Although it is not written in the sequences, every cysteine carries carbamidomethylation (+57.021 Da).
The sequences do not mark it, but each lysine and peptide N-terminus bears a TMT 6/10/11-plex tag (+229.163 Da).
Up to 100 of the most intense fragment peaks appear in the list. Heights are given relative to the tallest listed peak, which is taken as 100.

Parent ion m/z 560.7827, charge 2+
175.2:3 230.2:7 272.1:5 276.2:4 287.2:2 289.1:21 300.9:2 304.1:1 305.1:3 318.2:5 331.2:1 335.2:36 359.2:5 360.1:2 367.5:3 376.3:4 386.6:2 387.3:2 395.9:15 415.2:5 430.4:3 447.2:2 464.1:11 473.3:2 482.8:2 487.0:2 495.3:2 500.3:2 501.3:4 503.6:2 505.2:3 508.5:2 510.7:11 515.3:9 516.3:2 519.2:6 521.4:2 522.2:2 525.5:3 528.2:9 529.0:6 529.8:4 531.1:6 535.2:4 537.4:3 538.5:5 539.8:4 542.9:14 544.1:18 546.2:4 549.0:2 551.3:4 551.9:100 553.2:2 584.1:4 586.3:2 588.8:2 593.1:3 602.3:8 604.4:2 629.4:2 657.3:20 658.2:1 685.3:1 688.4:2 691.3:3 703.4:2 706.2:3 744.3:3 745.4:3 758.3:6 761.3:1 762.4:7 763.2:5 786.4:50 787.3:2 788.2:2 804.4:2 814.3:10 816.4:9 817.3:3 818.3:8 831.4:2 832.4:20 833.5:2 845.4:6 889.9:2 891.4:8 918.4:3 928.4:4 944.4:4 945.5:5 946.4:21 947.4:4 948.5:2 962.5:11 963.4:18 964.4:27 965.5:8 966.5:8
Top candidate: GQIEECR (confidence 0.99)
Modifications: only the fixed ones
Theoretical neutral mass: 1119.5545 Da
Mass error: -3.3 ppm
Explained intensity: 42%
Backbone bonds with an ion: 6 of 6
Precursor neutral mass: 1119.551 Da
Stretches of unproven order: none
Explained peaks: 175.2 y1+; 287.2 b1+; 318.2 y2-NH3+; 335.2 y2+; 415.2 b2+; 464.1 y3+; 500.3 a3+; 528.2 b3+; 551.9 parent-H2O++; 593.1 y4+; 657.3 b4+; 658.2 b4+ iso1; 706.2 y5+; 786.4 b5+; 787.3 b5+ iso1; 816.4 y6-H2O+; 918.4 a6+; 928.4 b6-H2O+; 946.4 b6+; 947.4 b6+ iso1

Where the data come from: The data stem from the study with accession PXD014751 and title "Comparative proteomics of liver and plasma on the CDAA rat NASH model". Organism(s): Rattus norvegicus. Rats were fed a choline-deficient L-amino acid-defined (CDAA) diet with cholesterol to induce NASH or a choline-supplemented (CSAA) control diet, and liver and plasma were profiled by TMT proteomics at 12 weeks to find fibrosis-predictive plasma biomarkers. Healthy and diseased animals were distributed equally across TMT plexes, and the results were integrated with liver RNA-Seq and histology. Conditions of this sample: strain: Han Wistar (RjHan:WI); time: 12 weeks on diet; diet: CDAA and CSAA animals mixed in one TMT plex. The proteins were cleaved with trypsin. MS/MS on Orbitrap Fusion Lumos, fragmentation by CID. Fragment m/z values are accurate only to about 0.5.